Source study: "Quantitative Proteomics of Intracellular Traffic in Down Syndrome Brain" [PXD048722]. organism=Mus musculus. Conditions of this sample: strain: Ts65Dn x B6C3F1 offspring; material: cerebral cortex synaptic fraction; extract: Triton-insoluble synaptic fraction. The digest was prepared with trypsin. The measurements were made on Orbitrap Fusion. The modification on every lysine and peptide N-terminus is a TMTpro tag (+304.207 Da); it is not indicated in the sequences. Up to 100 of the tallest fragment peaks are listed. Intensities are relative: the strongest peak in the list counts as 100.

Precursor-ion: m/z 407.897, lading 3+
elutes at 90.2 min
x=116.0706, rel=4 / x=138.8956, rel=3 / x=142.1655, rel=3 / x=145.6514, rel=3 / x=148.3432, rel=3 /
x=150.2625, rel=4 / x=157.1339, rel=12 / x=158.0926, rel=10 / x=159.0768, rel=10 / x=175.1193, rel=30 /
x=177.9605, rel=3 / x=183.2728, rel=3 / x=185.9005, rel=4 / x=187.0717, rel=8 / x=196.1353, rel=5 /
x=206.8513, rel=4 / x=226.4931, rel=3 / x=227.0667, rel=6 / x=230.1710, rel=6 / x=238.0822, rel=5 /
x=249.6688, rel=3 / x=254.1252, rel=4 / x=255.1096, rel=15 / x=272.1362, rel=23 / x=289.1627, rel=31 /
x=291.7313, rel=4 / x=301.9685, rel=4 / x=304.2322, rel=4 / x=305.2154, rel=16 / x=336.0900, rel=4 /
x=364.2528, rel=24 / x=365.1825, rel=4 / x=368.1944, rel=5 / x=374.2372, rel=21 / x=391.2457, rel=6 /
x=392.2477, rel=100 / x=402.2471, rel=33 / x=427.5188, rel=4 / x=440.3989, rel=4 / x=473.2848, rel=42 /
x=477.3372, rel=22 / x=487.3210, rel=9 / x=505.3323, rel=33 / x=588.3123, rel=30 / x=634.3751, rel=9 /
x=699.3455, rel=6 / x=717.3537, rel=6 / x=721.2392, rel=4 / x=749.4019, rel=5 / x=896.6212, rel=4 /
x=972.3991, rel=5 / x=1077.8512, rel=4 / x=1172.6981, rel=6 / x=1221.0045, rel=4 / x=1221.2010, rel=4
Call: SLEDALNR, firm
Modified residues: only the fixed ones
Monoisotopic mass: 1220.6686 Da
From protein: MICOS complex subunit Mic60 (Immt, Q8CAQ8)
Location: 222-229
Protein's organism: Mus musculus
Observed mass: 1220.669 Da
Order not shown by the fragments: none
Identified fragments:
392.2477 b1
473.2848 y4
505.3323 b2
402.2471 y3
289.1627 y2
588.3123 y5
175.1193 y1
364.2528 a1
272.1362 y2-NH3
477.3372 a2
305.2154 tag ion
159.0768 internal-DA-CO
158.0926 y1-NH3
487.3210 b2-H2O
634.3751 b3
187.0717 internal-DA
699.3455 y6-H2O
717.3537 y6
749.4019 b4